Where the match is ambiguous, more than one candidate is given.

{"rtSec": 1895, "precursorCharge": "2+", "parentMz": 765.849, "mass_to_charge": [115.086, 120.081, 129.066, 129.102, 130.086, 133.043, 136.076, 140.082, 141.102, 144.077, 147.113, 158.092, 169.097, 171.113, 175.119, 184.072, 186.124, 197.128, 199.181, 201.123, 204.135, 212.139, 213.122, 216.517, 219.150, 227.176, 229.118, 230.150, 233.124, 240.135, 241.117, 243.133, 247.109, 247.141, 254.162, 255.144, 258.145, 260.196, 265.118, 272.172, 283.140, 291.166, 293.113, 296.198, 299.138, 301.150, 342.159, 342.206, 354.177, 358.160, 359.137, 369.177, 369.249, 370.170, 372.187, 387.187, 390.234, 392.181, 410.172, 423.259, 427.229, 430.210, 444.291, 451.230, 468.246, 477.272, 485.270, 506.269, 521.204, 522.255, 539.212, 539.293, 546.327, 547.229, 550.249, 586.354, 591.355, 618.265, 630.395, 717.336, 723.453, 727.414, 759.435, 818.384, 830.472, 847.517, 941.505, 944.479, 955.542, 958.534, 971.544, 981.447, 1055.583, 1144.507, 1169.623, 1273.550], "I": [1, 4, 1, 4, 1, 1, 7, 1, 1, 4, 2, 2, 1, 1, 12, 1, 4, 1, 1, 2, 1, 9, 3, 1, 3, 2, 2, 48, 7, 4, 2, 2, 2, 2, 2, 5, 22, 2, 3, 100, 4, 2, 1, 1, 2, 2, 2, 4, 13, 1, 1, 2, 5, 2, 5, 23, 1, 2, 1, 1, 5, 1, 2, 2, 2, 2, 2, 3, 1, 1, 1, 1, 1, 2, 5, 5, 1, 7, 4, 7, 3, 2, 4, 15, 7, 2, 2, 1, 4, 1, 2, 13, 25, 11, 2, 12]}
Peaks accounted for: y1 +R at 175.119, y2 +P at 272.172, y4 +C(cam)D at 547.229, y5 +A at 618.265, y6 +V at 717.336, y7 +T at 818.384, y8 +Y at 981.447, y10 +EY at 1273.550, b2 +(cam)-SL at 258.145, b3 +E at 387.187, b4 +Y at 550.249, b9 at 1144.507, y1-NH3 at 158.092, y2-H2O at 254.162, y2-NH3 at 255.144, y3-NH3 at 370.170, b2-H2O at 240.135, b3-H2O at 369.177, a2 at 230.150, a4 at 522.255, internal VA at 171.113, internal TV at 201.123, internal LE at 243.133, internal YT-H2O at 247.109, internal YT at 265.118, internal EY at 293.113, imm(C(cam)) at 133.043, imm(Y) at 136.076
Match: (cam)-SLEYYTVAC(cam)DPR
Posterior probability: 0.70
Also possible: none close
Precursor neutral mass: 1529.683 Da

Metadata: The sample was taken from Mus musculus. Digested with trypsin. Spectrometer: Q Exactive HF.